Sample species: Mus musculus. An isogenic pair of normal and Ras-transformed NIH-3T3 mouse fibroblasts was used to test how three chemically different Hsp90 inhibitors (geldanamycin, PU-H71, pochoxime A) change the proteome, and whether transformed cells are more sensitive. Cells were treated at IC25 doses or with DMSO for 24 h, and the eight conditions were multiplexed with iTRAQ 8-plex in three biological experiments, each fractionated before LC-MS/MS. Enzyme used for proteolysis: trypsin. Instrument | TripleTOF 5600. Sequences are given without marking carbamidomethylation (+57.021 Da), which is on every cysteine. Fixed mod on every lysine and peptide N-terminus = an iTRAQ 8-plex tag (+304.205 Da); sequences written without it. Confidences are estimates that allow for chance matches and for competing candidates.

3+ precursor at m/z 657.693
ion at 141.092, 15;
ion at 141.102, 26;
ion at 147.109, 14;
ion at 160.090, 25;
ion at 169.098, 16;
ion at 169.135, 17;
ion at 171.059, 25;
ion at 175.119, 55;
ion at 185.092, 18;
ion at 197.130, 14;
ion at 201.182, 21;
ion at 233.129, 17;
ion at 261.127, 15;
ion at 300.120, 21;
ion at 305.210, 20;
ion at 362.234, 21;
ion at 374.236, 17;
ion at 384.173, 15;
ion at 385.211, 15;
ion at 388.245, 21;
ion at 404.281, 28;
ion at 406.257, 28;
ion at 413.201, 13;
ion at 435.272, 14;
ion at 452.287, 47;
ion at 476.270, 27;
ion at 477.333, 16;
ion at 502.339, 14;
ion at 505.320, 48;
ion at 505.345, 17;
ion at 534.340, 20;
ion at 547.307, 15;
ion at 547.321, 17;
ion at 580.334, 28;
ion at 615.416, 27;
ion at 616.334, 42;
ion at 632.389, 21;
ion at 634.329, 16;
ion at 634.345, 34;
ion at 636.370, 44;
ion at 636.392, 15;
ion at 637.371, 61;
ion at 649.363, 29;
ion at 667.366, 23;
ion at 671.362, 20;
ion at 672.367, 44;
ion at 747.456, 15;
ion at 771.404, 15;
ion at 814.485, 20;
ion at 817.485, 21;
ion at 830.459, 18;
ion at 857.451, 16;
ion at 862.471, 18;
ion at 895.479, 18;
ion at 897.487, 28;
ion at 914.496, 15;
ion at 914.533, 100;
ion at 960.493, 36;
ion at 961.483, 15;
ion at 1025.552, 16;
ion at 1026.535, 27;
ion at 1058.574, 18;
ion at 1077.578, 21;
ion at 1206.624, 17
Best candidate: FQSVESGANNVVFIR
Chance of being right: 99%
Mods: only the fixed ones
Molecular formula: C81[13C]7H139N24[15N]O26
Monoisotopic mass: 1970.0528 Da
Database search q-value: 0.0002
Protein: THUMP domain-containing protein 1 (Thumpd1, Q99J36)
Organism: Mus musculus
Precursor neutral mass: 1970.057 Da
Order not fixed by the main ion series: V4-E5, S6-N9, N10-V11, F13-I14
Peaks accounted for: 175.119 -> y1, 305.210 -> cleaved tag, 374.236 -> y6++, 435.272 -> y3, 452.287 -> b1, 534.340 -> y4, 580.334 -> b2, 649.363 -> b3-H2O, 667.366 -> b3, 747.456 -> y6, 895.479 -> b5, 1058.574 -> y10-H2O, 1206.624 -> b9-H2O